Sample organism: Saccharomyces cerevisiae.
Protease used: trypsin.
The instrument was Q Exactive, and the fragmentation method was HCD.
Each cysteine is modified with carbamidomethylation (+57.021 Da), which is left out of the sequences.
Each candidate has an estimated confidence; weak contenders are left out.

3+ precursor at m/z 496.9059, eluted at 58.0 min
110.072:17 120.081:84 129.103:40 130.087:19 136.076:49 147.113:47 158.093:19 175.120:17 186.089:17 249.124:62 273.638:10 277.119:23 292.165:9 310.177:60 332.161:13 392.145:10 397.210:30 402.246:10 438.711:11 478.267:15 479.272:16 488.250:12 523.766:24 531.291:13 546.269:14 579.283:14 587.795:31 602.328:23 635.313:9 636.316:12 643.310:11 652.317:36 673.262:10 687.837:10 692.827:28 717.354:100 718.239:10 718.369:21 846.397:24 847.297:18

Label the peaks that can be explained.
158.093 -> a2 | 175.120 -> y1 | 186.089 -> b2 | 438.711 -> y7++ | 488.250 -> y8++ | 523.766 -> y9++ | 579.283 -> y10-NH3++ | 587.795 -> y10++ | 643.310 -> y11-H2O++ | 652.317 -> y11++ | 687.837 -> y12++

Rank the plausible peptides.
NAEQAVSAEERER (99%)

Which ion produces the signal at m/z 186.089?
Peak m/z 186.089 -> b2: the first 2 residues (NA), charge 1+.

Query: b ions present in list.
b2.

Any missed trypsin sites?
Yes, 1; the enzyme did not cut after R11.